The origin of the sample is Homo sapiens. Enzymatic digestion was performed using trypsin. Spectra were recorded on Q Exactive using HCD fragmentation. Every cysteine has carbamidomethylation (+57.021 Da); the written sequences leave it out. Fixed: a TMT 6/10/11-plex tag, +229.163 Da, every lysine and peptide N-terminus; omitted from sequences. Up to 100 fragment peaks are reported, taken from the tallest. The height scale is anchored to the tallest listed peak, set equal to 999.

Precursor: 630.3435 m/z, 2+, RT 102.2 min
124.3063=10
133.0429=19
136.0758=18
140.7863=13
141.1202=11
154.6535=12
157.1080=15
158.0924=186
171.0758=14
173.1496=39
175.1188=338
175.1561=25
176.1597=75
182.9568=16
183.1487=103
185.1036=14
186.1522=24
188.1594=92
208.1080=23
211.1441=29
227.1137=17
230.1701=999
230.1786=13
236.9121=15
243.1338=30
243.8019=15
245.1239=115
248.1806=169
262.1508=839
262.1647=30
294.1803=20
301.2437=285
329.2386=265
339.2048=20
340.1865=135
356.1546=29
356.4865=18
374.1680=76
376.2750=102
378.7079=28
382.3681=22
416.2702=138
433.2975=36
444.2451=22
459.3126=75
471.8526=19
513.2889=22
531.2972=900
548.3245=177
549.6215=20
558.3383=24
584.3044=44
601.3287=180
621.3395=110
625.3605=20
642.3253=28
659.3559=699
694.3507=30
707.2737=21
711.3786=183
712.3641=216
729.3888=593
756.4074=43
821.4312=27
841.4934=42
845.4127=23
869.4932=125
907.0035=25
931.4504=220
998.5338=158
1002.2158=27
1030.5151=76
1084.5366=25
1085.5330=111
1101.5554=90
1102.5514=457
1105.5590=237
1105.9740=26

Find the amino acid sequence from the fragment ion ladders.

Precursor neutral mass is 1258.672 Da (m/z 630.3435, charge state 2+).

We read the y series from the C-terminus, starting from water plus a proton (19.018):
y1 175.1188: +156.1010 = R
y2 262.1508: +87.0320 = S
y(n) 601.3287: +339.1779 = unidentified residues
y(n) 729.3888: +128.0601 = Q
y(n) 931.4504: +202.0616 = a gap that may be A + M, or D + S (this step gives no order)
Delta (MH+ - last y): 328.23 = V with the terminal +229.16

b series, read from the N-terminus, beginning at a proton (1.007):
b1 329.2386: +328.2313 = V with the terminal +229.16
b2 416.2702: +87.0316 = S
b3 531.2972: +115.0270 = D
b4 659.3559: +128.0587 = Q
b5 756.4074: +97.0515 = P
b6 869.4932: +113.0858 = L/I
b7 998.5338: +129.0406 = E
The whole peptide (MH+ - H2O) lies 243.14 above the last b ion, matching a gap that may be R + S (this step gives no order)

The peptide that matches is VSDQPLESR, with a calculated mass of 1258.672 Da. The steps do not tell L from I, so the letters chosen there are not shown by the ladders.

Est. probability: 99%
Fragment assignments: [(157.1080, "y1-H2O"), (158.0924, "y1-NH3"), (175.1188, "y1"), (183.1487, "internal-PL-CO"), (211.1441, "internal-PL"), (230.1701, "tag ion"), (243.1338, "internal-LE"), (245.1239, "y2-NH3"), (262.1508, "y2"), (301.2437, "a1"), (329.2386, "b1"), (339.2048, "internal-QPL"), (340.1865, "internal-PLE"), (374.1680, "y3-NH3"), (416.2702, "b2"), (513.2889, "b3-H2O"), (531.2972, "b3"), (584.3044, "y5-NH3"), (601.3287, "y5"), (621.3395, "precursor-H2O++"), (642.3253, "b4-NH3"), (659.3559, "b4"), (711.3786, "y6-H2O"), (712.3641, "y6-NH3"), (729.3888, "y6"), (756.4074, "b5"), (841.4934, "a6"), (869.4932, "b6"), (931.4504, "y8"), (998.5338, "b7")]